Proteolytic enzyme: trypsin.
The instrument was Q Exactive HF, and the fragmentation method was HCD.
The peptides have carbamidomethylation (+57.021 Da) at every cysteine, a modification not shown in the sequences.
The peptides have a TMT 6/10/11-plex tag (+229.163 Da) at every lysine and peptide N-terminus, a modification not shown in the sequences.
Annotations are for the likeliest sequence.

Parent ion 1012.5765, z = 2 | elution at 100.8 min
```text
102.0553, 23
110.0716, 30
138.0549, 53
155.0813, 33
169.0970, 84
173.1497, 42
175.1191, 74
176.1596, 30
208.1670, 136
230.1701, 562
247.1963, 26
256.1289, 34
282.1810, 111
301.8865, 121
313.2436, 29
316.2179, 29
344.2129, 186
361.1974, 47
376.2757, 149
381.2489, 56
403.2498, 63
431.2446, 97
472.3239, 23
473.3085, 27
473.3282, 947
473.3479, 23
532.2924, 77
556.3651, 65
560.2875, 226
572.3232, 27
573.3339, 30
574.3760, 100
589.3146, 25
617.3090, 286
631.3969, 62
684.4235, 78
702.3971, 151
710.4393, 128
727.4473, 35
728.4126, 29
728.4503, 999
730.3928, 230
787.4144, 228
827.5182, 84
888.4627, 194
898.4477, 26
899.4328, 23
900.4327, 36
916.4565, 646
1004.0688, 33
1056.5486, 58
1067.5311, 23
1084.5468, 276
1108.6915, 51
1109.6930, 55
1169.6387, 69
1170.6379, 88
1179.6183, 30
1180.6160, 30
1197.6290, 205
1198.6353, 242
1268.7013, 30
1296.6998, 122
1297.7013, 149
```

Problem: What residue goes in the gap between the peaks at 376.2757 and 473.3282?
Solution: The residue matching the gap of 97.0525 is proline (P), residue mass 97.0528.

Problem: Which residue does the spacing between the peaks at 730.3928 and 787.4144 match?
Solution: The peaks are 57.0216 apart, matching glycine (G) with residue mass 57.0215.

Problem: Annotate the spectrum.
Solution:
y5: 728.4503
y2: 473.3282
b7: 916.4565
whole tag: 230.1701
b4: 617.3090
b9: 1084.5468
b10 iso1: 1198.6353
b5: 730.3928
b6: 787.4144
b3: 560.2875
b10: 1197.6290
a7: 888.4627
b1: 344.2129
a5: 702.3971
y1: 376.2757
b11 iso1: 1297.7013
y5-H2O: 710.4393
b11: 1296.6998
int(PAL): 282.1810
y3: 574.3760
b2: 431.2446
a10 iso1: 1170.6379
int(PA): 169.0970
y6: 827.5182
a3: 532.2924
a10: 1169.6387
y3-H2O: 556.3651
a2: 403.2498
y4: 631.3969
a9: 1056.5486
int(PALV): 381.2489
y9 iso1: 1109.6930
y9: 1108.6915
int(PGT): 256.1289
int(PG): 155.0813
parent-NH3++: 1004.0688
b10-H2O iso1: 1180.6160
b10-H2O: 1179.6183
a11: 1268.7013
a1: 316.2179
b7-H2O: 898.4477
a4: 589.3146
b7-NH3: 899.4328
imm(E): 102.0553

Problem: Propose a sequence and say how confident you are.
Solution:
* NSEGLGEPALVPGTPK | very strong, 99%